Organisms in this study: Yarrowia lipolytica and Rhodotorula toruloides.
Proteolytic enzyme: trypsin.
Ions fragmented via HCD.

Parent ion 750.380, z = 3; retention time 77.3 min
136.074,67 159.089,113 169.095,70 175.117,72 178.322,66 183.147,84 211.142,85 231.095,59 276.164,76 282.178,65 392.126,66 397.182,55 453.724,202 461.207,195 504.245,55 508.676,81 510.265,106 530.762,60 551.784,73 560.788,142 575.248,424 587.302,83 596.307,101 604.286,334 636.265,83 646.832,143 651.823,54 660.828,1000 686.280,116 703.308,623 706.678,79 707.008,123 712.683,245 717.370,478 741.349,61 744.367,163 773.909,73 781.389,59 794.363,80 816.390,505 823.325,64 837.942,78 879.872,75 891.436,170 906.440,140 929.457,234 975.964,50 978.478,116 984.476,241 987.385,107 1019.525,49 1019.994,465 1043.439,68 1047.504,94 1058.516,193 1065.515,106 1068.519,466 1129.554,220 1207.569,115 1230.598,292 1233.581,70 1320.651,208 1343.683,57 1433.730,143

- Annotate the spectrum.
  y1 +R (175.117) | y5 (461.207) | y6 +N (575.248) | y7 +Q (703.308) | y8 +L (816.390) | y10 +EL (1058.516) | y11 +A (1129.554) | y12 +T (1230.598) | y13 +L (1343.683) | y17^2 (891.436) | y18^2 +W (984.476) | y19^2 +A (1019.994) | y20^2 +P (1068.519) | y20^3 (712.683) | b2 +IP (211.142) | b3 +A (282.178) | b8 (906.440) | b8^2 (453.724) | b9 +L (1019.525) | b9^2 (510.265) | b10^2 +T (560.788) | b11^2 +A (596.307) | b12 +E (1320.651) | b12^2 (660.828) | b13 +L (1433.730) | b13^2 (717.370) | b14^2 +L (773.909) | b15^2 +Q (837.942) | y7-NH3 (686.280) | y18-NH3^2 (975.964) | b10-H2O^2 (551.784) | b11-H2O^2 (587.302) | b12-H2O^2 (651.823) | a2 (183.147) | p-H2O^3 (744.367) | internal-PA (169.095) | Imm-W (159.089)

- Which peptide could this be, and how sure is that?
  IPAWTAEHLTAELLQNGGGDR (prob. 99%)